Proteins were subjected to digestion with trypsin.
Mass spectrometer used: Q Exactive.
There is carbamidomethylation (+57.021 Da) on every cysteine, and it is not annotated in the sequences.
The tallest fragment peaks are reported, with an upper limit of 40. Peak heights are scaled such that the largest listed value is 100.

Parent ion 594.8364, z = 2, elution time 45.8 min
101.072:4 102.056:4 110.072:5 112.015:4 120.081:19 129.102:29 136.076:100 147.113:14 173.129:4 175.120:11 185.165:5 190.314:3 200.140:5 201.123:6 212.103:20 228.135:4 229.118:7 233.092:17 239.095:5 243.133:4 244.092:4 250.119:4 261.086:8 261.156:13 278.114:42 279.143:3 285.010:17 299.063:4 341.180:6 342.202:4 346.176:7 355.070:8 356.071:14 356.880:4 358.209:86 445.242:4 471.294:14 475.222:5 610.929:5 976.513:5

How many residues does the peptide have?
The peptide is 10 residues long.

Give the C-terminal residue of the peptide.
K = lysine.

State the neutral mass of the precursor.
The neutral mass is 1187.658 Da, from (m/z − 1.00728) × 2.

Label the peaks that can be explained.
Imm-E: 102.056
y1-H2O: 129.102
Imm-Y: 136.076
y1: 147.113
int NL-CO: 200.140
int EV-CO: 201.123
int PN: 212.103
int NL: 228.135
int EV: 229.118
int LE: 243.133
a2: 250.119
b2-NH3: 261.086
y2: 261.156
b2: 278.114
y3-NH3: 341.180
int LEV: 342.202
y3: 358.209
y4: 471.294

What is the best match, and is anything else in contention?
YNLEVVIPNK
Conf.: 0.99

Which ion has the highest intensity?
m/z 136.076 corresponds to Imm-Y, i.e. the immonium ion of tyrosine.